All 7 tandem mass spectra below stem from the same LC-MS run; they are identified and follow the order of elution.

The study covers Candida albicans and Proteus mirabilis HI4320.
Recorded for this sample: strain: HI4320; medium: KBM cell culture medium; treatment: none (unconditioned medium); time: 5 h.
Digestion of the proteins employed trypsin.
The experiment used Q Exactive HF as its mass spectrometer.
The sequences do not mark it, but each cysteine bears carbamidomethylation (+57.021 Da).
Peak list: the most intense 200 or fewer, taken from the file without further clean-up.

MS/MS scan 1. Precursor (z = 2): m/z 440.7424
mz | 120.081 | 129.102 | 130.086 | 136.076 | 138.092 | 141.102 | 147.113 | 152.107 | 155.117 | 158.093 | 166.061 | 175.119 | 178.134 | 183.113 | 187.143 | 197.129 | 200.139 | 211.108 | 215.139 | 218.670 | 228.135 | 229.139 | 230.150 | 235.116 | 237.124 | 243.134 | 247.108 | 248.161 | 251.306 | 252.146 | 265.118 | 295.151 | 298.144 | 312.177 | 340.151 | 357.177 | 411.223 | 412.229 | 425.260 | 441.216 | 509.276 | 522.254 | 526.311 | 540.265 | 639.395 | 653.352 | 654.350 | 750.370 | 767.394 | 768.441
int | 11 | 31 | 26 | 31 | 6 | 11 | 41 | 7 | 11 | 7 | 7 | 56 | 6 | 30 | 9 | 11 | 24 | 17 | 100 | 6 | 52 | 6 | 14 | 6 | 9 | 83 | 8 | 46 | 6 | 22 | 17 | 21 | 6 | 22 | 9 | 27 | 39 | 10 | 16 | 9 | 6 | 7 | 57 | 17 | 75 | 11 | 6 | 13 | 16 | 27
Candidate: INLEYTK 99%
Share of listed intensity explained: 39% | Backbone bonds with an ion: 6 of 6 | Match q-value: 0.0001 | Order not fixed by the main ion series: none
Fragment annotation:
y1-H2O 129.102
y1-NH3 130.086
Y immonium 136.076
y1 147.113
a2 200.139
b2-NH3 211.108
b2 228.135
b2 isotope 229.139
y2-H2O 230.150
y2 248.161
int(NLE) 357.177
y3 411.223
y3 isotope 412.229
y4-H2O 522.254
y4 540.265
y5 653.352
y5 isotope 654.350
y6-NH3 750.370
y6 767.394
Further peaks fit a co-eluting peptide: LELTIHR, charge 2, m/z 441.26; its peaks: y1 175.119, b2 243.134, y2 312.177, y3 425.260, y4 526.311, y5 639.395, y6 768.441

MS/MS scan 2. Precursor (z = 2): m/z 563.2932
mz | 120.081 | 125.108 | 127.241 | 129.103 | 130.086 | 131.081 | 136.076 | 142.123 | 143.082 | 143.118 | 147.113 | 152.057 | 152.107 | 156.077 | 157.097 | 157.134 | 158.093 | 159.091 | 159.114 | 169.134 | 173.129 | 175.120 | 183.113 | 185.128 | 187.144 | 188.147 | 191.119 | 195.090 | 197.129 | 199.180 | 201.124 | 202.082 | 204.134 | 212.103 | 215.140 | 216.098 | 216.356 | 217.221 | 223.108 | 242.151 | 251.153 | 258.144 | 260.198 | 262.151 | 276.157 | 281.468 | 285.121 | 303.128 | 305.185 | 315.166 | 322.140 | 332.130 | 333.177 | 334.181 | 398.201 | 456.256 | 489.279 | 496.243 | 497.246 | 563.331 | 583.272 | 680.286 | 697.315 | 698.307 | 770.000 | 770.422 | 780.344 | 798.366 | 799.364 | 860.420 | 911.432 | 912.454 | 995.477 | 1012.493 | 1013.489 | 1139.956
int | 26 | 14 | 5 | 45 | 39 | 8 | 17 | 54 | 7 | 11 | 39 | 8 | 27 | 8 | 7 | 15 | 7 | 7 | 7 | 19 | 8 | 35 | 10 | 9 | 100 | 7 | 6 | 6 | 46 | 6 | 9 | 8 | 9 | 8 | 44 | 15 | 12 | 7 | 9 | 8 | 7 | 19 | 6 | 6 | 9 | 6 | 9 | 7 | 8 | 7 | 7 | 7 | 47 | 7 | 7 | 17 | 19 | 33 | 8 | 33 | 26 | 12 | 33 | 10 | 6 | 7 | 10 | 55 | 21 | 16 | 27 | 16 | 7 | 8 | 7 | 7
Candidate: LTLTNSYGEK 99%
Share of listed intensity explained: 56% | Backbone bonds with an ion: 9 of 9 | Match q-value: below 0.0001 | Order not fixed by the main ion series: none
Fragment annotation:
y1-H2O 129.103
y1-NH3 130.086
Y immonium 136.076
y1 147.113
a2 187.144
a2 isotope 188.147
b2-H2O 197.129
int(NS) 202.082
b2 215.140
int(TN) 216.098
y2-H2O 258.144
y2 276.157
int(TNS-H2O) 285.121
int(TNS) 303.128
y3-H2O 315.166
y3 333.177
y3 isotope 334.181
y4 496.243
y4 isotope 497.246
y5 583.272
y6-NH3 680.286
y6 697.315
y7-H2O 780.344
y7 798.366
y7 isotope 799.364
y8 911.432
y9-NH3 995.477
y9 1012.493
y9 isotope 1013.489

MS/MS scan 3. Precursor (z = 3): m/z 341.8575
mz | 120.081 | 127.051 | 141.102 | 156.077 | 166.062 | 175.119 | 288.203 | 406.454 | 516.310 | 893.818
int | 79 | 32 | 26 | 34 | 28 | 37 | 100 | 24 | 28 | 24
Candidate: GDVVHLDLR 90%
Share of listed intensity explained: 40% | Backbone bonds with an ion: 3 of 8 | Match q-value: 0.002 | Order not fixed by the main ion series: G1-H5, L6-D7
Fragment annotation:
y1 175.119
y2 288.203
y4 516.310

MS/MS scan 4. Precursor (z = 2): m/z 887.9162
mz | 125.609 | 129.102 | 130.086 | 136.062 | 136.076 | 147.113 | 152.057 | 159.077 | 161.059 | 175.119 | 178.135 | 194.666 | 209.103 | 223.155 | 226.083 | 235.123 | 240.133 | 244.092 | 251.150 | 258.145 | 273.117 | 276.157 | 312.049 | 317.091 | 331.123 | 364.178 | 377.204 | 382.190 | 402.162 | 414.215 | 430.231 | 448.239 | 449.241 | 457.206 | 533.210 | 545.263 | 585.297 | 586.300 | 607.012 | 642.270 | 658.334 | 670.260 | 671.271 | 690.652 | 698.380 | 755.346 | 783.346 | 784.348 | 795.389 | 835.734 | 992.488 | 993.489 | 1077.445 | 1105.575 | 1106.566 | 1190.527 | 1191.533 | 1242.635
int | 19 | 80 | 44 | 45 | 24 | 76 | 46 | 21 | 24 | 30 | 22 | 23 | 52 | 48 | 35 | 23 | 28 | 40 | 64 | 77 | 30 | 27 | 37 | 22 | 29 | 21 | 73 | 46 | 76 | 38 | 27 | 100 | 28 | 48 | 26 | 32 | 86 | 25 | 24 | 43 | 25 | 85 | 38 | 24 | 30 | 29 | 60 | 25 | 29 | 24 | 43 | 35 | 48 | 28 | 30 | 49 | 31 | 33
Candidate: ASNEMHLMYLHATEK 99%
Share of listed intensity explained: 74% | Backbone bonds with an ion: 12 of 14 | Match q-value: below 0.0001 | Order not fixed by the main ion series: A1-S2, M8-Y9
Fragment annotation:
y1-H2O 129.102
y1-NH3 130.086
Y immonium 136.076
y1 147.113
b2 159.077
int(HA) 209.103
int(HL-CO) 223.155
int(NE-H2O) 226.083
int(NE) 244.092
int(HL) 251.150
y2-H2O 258.145
b3 273.117
y2 276.157
int(SNE) 331.123
y3 377.204
int(MHL) 382.190
b4 402.162
int(YLH) 414.215
y4-H2O 430.231
y4 448.239
y4 isotope 449.241
b5 533.210
y5 585.297
y5 isotope 586.300
a6 642.270
b6 670.260
y6 698.380
a7 755.346
b7 783.346
b7 isotope 784.348
y8 992.488
y8 isotope 993.489
b9 1077.445
y9 1105.575
b10 1190.527
b10 isotope 1191.533
y10 1242.635

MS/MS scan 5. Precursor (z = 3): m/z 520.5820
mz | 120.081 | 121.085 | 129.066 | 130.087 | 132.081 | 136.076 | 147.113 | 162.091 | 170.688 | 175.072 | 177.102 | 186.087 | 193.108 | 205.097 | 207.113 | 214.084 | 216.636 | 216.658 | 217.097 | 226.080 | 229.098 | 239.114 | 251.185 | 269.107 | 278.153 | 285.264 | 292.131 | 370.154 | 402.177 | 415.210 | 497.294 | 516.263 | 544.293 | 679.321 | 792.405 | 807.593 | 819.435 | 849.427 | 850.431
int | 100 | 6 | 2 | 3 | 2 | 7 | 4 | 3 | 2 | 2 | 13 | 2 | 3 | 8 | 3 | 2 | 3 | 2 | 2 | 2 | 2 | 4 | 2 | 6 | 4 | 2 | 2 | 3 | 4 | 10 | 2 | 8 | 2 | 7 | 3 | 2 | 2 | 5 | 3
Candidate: FGFSSGQGLYTHMK 99%
Share of listed intensity explained: 85% | Backbone bonds with an ion: 8 of 13 | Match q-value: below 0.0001 | Order not fixed by the main ion series: F1-G2, F3-Q7
Fragment annotation:
F immonium 120.081
F immonium isotope 121.085
y1-NH3 130.087
Y immonium 136.076
y1 147.113
int(SS) 175.072
a2 177.102
int(GQ) 186.087
b2 205.097
int(TH) 239.114
int(HM) 269.107
y2 278.153
int(GFS) 292.131
int(THM) 370.154
int(YTH) 402.177
y3 415.210
y4 516.263
y5 679.321
y6 792.405
y7 849.427
y7 isotope 850.431

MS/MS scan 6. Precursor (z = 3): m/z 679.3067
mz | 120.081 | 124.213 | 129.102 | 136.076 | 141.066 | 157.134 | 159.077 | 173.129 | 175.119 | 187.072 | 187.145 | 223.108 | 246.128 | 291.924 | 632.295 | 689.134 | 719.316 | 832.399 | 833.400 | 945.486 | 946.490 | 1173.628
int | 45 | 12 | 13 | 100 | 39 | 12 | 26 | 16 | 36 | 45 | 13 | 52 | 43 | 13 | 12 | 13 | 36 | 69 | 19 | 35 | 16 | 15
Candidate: ADSYTETGEHILSYMYR 90%
Share of listed intensity explained: 58% | Backbone bonds with an ion: 6 of 16 | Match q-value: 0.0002 | Order not fixed by the main ion series: A1-D2, S3-H10, Y14-Y16
Fragment annotation:
Y immonium 136.076
a2 159.077
y1 175.119
b2 187.072
y4 632.295
y5 719.316
y6 832.399
y6 isotope 833.400
y7 945.486
y7 isotope 946.490

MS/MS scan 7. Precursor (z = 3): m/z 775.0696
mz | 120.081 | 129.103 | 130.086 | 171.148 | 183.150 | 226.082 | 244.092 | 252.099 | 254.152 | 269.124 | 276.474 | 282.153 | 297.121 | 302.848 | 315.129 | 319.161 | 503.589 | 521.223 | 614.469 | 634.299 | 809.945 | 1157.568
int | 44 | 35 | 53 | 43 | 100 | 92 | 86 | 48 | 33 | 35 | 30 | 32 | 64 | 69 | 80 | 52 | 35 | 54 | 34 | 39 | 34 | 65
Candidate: ENAVTAPISGILHSWLLSDGDK 90%
Share of listed intensity explained: 54% | Backbone bonds with an ion: 6 of 21 | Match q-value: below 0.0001 | Order not fixed by the main ion series: E1-N2, V4-L12, H13-L16, S18-D19, G20-K22
Fragment annotation:
y1-H2O 129.103
y1-NH3 130.086
b2-H2O 226.082
b2 244.092
b3-H2O 297.121
b3 315.129
y3 319.161
y5 521.223
y6 634.299
y10 1157.568